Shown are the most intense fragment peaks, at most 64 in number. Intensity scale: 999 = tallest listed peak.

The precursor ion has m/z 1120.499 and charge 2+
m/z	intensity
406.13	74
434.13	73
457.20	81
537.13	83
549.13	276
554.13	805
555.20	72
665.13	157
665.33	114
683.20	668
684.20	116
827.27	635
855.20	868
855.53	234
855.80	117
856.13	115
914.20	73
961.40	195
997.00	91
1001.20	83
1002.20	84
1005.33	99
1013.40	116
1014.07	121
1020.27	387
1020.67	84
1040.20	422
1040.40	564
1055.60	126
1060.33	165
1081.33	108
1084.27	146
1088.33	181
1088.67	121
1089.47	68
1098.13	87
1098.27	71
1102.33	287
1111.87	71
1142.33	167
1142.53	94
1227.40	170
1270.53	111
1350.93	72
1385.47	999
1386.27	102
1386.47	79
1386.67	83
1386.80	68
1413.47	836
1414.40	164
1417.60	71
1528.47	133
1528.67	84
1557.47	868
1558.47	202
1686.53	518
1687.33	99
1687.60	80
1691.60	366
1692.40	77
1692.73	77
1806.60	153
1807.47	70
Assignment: (tmtpro)-EDYDSVEQDGDEPGPQR
Estimated confidence: near certain
Could also be: -
Monoisotopic mass: 2238.9838 Da
Bonds covered: 12 of 16
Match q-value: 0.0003
Protein's organism: Homo sapiens
Measured neutral mass: 2238.983 Da
Residues whose order the peaks leave open: G10-D11, G14-R17
Identified fragments:
406.13,a1
434.13,b1
457.20,y4
537.13,y5-NH3
549.13,b2
554.13,y5
555.20,y5 M+1
665.13,y6-H2O
683.20,y6
827.27,b4
855.20,y8
914.20,b5
1013.40,b6
1081.33,y10-NH3
1098.27,y10
1142.33,b7
1227.40,y11
1270.53,b8
1385.47,b9
1386.27,b9 M+1
1413.47,y13
1414.40,y13 M+1
1528.47,y14
1557.47,b11
1558.47,b11 M+1
1686.53,b12
1691.60,y15
1806.60,y16
1807.47,y16 M+1

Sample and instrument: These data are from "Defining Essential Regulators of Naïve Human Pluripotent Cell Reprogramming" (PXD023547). The sample analysed here came from Homo sapiens. Experimental condition: material: pluripotent stem cell chromatin; extract: anti-PCGF3+5 chromatin immunoprecipitation (RIME). Protease: trypsin. Mass spectrometer Orbitrap Fusion Lumos, fragmentation CID. Fragment masses are of low resolution, good to about 0.5 m/z.